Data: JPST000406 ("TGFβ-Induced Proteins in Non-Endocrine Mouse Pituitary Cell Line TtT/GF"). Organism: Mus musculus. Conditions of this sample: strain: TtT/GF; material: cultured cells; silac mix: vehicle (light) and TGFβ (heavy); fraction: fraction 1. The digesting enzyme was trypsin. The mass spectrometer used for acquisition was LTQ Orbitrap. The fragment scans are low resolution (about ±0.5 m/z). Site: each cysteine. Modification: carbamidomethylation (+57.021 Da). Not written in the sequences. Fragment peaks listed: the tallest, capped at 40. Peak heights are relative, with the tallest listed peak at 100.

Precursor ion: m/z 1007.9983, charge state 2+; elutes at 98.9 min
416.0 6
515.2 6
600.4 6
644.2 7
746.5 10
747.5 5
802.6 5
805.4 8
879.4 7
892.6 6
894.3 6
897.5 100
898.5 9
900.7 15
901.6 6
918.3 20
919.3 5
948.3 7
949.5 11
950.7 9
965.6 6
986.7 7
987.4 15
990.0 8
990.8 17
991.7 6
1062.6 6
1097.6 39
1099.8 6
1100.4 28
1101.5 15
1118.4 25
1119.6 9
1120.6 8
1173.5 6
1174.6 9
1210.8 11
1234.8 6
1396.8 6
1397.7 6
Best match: DIQDFWISLPGTLCSEK(+6.02) (fairly high)
Mods: a heavy SILAC label on K17; Monoisotopic mass: 2013.9813 Da; Mass error: +0.4 ppm; Matched intensity: 63%; Backbone bonds with an ion: 5 of 16; Neutral mass: 2013.982 Da; Order not shown by the fragments: D1-I2, Q3-F5, S8-L9, P10-K17
Explained peaks:
* 805.4 = b_6
* 879.4 = y_8-H2O
* 894.3 = y_15++
* 897.5 = y_8
* 898.5 = y_8 M+1
* 918.3 = b_7
* 919.3 = b_7 M+1
* 987.4 = b_8-H2O
* 1097.6 = y_10
* 1100.4 = b_9-H2O
* 1101.5 = b_9-H2O M+1
* 1118.4 = b_9
* 1119.6 = b_9 M+1
* 1210.8 = y_11
* 1396.8 = y_12
* 1397.7 = y_12 M+1